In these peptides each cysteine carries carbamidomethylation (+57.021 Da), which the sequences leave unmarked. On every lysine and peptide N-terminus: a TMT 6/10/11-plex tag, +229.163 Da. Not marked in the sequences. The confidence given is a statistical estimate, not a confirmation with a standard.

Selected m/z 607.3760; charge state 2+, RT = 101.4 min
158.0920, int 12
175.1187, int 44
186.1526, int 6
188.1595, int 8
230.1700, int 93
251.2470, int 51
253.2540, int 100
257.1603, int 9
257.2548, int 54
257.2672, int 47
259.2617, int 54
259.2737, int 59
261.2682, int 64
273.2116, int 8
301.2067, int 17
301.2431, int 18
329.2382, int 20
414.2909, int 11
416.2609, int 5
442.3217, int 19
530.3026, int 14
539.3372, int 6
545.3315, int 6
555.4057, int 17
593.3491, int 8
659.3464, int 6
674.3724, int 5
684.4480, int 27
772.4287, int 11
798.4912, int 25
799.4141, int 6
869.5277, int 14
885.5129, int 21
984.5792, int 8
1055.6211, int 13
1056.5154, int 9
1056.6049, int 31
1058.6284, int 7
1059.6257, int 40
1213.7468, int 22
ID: VILENAAVR
P(correct): 99%
Other candidates: none found
Mods: only the fixed ones | Calculated monoisotopic mass: 1212.7393 Da | Precursor mass error: -1.5 ppm | Explained intensity: 38% | Bonds covered: 7 of 8 | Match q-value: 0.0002 | Protein match: Coatomer subunit gamma (MGAL_10B001934, A0A8B6BSR2) | Residues: 480-488 | Organism: Mytilus galloprovincialis | Neutral mass: 1212.737 Da
Peak labels:
y1-NH3+	158.0920
y1+	175.1187
whole tag	230.1700
y2-NH3+	257.1603
a1+	301.2431
b1+	329.2382
y4+	416.2609
b2+	442.3217
y5+	530.3026
b3+	555.4057
y6+	659.3464
b4+	684.4480
y7+	772.4287
b5+	798.4912
b6+	869.5277
y8+	885.5129
parent+	1213.7468

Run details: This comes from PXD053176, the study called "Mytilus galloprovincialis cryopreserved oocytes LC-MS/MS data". Sample organism: Mytilus galloprovincialis. Recorded for this sample: material: oocytes; multiplexed conditions: seawater control, DMSO 1.5 M, ethylene glycol 1.5 M, each cryoprotectant with flash freezing or monitored slow freezing; fraction: 5. For digestion, trypsin was used. The instrument was LTQ Orbitrap Elite.